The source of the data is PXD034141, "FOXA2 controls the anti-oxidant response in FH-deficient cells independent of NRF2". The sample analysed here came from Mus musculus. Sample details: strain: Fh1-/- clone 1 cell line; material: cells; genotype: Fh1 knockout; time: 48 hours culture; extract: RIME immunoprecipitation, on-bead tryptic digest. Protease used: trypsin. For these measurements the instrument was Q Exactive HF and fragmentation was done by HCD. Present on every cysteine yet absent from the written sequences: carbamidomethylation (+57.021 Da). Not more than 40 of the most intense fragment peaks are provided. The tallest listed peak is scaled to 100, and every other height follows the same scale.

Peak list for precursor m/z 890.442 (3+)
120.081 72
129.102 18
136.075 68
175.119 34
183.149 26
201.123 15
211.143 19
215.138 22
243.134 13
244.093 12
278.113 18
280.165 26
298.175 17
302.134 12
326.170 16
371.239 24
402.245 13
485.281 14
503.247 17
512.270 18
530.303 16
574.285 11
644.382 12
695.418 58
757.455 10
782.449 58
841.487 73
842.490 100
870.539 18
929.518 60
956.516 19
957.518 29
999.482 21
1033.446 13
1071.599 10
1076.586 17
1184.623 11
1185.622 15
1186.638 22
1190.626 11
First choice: GLPYK[Glutaryl]ATENDIYNFFSPLNPVR [35%]
Measured neutral mass: 2668.304 Da
Assignments: 120.081: Imm-F, 136.075: Imm-Y, 929.518: y8, 782.449: y7, 695.418: y6, 175.119: y1, 280.165: int SPL-H2O, 371.239: y3, 1076.586: y9, 298.175: int SPL, 503.247: int PYK[Glutaryl], 485.281: y4, 302.134: int ATE, 574.285: int PYK[Glutaryl]A, 1190.626: y10